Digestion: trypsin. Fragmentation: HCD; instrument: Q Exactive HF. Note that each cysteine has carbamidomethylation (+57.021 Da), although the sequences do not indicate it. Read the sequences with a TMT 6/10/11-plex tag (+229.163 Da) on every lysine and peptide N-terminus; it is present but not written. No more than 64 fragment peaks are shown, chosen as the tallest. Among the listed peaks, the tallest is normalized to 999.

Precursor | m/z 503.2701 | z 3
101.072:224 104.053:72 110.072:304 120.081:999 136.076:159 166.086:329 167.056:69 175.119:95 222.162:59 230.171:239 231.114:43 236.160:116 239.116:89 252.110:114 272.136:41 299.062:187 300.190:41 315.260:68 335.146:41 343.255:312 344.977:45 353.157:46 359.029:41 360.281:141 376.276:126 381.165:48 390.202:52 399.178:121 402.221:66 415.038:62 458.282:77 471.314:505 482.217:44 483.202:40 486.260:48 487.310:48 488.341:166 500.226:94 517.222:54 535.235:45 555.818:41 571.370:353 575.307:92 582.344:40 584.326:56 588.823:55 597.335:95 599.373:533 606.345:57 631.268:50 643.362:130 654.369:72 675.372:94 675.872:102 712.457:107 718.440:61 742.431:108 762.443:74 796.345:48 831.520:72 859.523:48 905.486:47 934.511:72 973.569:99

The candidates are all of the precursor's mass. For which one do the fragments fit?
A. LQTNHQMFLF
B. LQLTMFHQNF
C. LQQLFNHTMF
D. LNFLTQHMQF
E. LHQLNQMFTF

It is C, LQQLFNHTMF.

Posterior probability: 99%
Assignments: y1 166.086 | y4 535.235 | y6 796.345 | b1 343.255 | b2 471.314 | b3 599.373 | b4 712.457 | b5 859.523 | b6 973.569 | b7++ 555.818 | b8++ 606.345 | y4-H2O 517.222 | y5-H2O 631.268 | b3-NH3 582.344 | b8-H2O++ 597.335 | a1 315.260 | internal HT 239.116 | internal NH 252.110 | internal NHT-H2O 335.146 | internal NHT 353.157 | internal FNH 399.178 | internal FNHT 500.226 | imm. Q 101.072 | imm. M 104.053 | imm. H 110.072 | imm. F 120.081 | tag ion 230.171